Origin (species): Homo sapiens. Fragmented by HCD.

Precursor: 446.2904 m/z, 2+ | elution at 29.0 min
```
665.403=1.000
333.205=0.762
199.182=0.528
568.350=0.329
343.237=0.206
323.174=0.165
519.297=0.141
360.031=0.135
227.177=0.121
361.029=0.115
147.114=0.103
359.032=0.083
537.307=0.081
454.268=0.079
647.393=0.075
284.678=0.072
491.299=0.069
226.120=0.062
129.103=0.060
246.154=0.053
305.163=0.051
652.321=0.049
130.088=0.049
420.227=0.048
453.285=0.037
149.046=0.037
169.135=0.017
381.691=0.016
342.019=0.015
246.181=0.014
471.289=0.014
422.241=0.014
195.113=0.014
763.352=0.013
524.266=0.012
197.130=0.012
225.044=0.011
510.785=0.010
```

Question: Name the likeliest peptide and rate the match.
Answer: LLPPQPVK (high)

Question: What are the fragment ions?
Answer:
- 147.114: y1
- 246.181: y2
- 343.237: y3
- 568.350: y5
- 284.678: y5++
- 665.403: y6
- 333.205: y6++
- 227.177: b2
- 129.103: y1-H2O
- 130.088: y1-NH3
- 453.285: y4-H2O
- 454.268: y4-NH3
- 199.182: a2
- 169.135: internal-PV-CO
- 195.113: internal-PP
- 197.130: internal-PV
- 226.120: internal-PQ
- 323.174: internal-PPQ
- 420.227: internal-PPQP
- 422.241: internal-PQPV
- 519.297: internal-PPQPV